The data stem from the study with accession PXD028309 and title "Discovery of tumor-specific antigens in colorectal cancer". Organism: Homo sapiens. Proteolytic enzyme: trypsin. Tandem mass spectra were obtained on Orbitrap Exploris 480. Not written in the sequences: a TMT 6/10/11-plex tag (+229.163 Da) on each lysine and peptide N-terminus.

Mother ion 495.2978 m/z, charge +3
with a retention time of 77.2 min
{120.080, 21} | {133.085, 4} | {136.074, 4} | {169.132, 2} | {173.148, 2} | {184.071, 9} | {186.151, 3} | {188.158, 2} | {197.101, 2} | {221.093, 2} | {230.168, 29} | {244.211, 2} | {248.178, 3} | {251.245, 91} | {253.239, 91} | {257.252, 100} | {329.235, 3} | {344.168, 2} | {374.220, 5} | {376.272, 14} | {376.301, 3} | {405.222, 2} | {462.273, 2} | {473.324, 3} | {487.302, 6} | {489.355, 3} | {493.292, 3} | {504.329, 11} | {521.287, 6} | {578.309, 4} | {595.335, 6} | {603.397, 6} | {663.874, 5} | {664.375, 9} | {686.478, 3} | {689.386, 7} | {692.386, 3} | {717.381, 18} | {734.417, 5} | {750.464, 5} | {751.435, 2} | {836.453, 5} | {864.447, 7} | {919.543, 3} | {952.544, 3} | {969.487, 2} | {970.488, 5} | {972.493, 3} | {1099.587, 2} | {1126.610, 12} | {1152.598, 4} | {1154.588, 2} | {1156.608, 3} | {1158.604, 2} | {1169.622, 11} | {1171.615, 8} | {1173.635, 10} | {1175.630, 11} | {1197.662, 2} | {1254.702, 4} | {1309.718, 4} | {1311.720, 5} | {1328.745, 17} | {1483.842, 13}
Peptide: GSFGRFVQK [very high]
Formula: C63[13C]8H112N16[15N]2O16
Calculated mass: 1482.8713 Da
Precursor mass error: +0.2 ppm
Explained intensity: 21%
Backbone bonds with an ion: 7 of 8
From protein: Cytoplasmic dynein 2 heavy chain 1 (DYNC2H1, Q8NCM8)
Taxon: Homo sapiens
Measured neutral mass: 1482.872 Da
Peptide ends: one end was not made by the enzyme
Assigned peaks:
  120.080 imm F
  230.168 intact tag
  374.220 b2
  376.272 y1
  487.302 y2-NH3
  493.292 a3
  504.329 y2
  521.287 b3
  578.309 b4
  603.397 y3
  717.381 b5-NH3
  750.464 y4
  864.447 b6-NH3